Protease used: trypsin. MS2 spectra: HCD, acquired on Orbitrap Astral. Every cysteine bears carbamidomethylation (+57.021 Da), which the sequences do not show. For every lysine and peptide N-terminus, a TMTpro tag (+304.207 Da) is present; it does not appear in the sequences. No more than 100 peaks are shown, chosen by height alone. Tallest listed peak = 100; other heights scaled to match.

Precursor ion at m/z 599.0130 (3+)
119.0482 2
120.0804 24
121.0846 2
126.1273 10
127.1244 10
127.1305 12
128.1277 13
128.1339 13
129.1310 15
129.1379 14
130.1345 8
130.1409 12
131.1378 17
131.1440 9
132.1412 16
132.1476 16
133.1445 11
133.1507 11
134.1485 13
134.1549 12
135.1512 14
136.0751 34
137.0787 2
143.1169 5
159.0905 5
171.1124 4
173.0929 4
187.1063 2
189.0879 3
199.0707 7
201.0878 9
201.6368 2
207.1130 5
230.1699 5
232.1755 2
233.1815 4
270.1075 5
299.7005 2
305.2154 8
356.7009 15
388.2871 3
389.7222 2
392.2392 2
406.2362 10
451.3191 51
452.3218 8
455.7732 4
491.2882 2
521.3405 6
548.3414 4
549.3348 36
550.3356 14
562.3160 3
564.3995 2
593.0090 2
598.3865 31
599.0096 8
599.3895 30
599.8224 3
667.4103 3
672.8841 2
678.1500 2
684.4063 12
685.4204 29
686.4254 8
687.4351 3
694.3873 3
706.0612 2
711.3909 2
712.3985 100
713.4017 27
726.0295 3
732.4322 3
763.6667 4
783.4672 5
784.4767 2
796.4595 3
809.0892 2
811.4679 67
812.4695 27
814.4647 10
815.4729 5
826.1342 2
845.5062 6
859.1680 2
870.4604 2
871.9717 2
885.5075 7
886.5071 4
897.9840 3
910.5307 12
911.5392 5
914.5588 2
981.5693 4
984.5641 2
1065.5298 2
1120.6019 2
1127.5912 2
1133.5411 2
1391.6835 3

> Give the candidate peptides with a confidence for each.
#1 PFYVVAESFK (99%)

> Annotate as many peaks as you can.
m/z 120.0804: imm. F
m/z 121.0846: imm. F isotope
m/z 126.1273: tag reporter
m/z 127.1244: tag reporter
m/z 127.1305: tag reporter
m/z 128.1277: tag reporter
m/z 128.1339: tag reporter
m/z 129.1310: tag reporter
m/z 129.1379: tag reporter
m/z 130.1345: tag reporter
m/z 130.1409: tag reporter
m/z 131.1378: tag reporter
m/z 131.1440: tag reporter
m/z 132.1412: tag reporter
m/z 132.1476: tag reporter
m/z 133.1445: tag reporter
m/z 133.1507: tag reporter
m/z 134.1485: tag reporter
m/z 134.1549: tag reporter
m/z 135.1512: tag reporter
m/z 136.0751: imm. Y
m/z 137.0787: imm. Y isotope
m/z 143.1169: int. VA-CO
m/z 171.1124: int. VA
m/z 173.0929: int. AE-CO
m/z 201.0878: int. AE
m/z 299.7005: y_2^2+
m/z 305.2154: whole tag
m/z 451.3191: y_1
m/z 452.3218: y_1 isotope
m/z 521.3405: a_2
m/z 549.3348: b_2
m/z 550.3356: b_2 isotope
m/z 593.0090: prec-H2O^3+
m/z 599.0096: prec^3+
m/z 667.4103: y_3-H2O
m/z 684.4063: a_3
m/z 685.4204: y_3
m/z 686.4254: y_3 isotope
m/z 687.4351: y_3 2nd isotope
m/z 694.3873: b_3-H2O
m/z 712.3985: b_3
m/z 713.4017: b_3 isotope
m/z 783.4672: a_4
m/z 784.4767: a_4 isotope
m/z 796.4595: y_4-H2O
m/z 811.4679: b_4
m/z 812.4695: b_4 isotope
m/z 814.4647: y_4
m/z 815.4729: y_4 isotope
m/z 885.5075: y_5
m/z 886.5071: y_5 isotope
m/z 910.5307: b_5
m/z 911.5392: b_5 isotope
m/z 981.5693: b_6
m/z 984.5641: y_6

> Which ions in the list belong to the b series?
b2, b3, b4, b5 and b6.